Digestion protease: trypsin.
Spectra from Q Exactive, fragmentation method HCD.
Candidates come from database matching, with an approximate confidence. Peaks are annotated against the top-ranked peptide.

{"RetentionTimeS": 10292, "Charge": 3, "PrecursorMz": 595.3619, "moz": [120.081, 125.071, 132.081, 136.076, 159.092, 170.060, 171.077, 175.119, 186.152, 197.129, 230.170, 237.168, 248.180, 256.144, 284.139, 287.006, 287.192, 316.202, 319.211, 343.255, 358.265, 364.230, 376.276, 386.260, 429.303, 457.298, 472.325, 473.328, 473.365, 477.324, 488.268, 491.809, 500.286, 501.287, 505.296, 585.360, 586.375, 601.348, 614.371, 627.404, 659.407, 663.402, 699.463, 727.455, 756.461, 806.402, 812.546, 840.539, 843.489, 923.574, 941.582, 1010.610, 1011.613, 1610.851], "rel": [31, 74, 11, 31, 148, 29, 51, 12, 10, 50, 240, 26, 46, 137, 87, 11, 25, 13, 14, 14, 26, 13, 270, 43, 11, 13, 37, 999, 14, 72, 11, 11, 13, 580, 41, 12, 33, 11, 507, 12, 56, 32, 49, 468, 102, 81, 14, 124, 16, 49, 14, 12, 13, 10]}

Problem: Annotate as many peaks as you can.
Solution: {"imm. W": 159.092, "whole tag": 230.170, "y2^2": 237.168, "internal-PW-CO": 256.144, "internal-PW": 284.139, "b1": 287.192, "a2": 358.265, "y1": 376.276, "b2": 386.260, "y2": 473.328, "b3": 501.287, "a4": 586.375, "b4": 614.371, "y3": 659.407, "a5": 699.463, "b5": 727.455, "y4": 756.461, "a6": 812.546, "b6": 840.539, "y5": 843.489, "b7-H2O": 923.574, "b7": 941.582, "b8-H2O": 1010.610, "b8-H2O M+1": 1011.613}

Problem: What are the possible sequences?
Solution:
1. (+229.16)-GVDILLTSPWPK(+229.16) (confidence 0.99)

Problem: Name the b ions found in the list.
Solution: b1, b2, b3, b4, b5, b6 and b7.

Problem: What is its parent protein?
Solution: CWF19-like protein 1 (CWF19L1, Q69YN2), residues 148 to 159.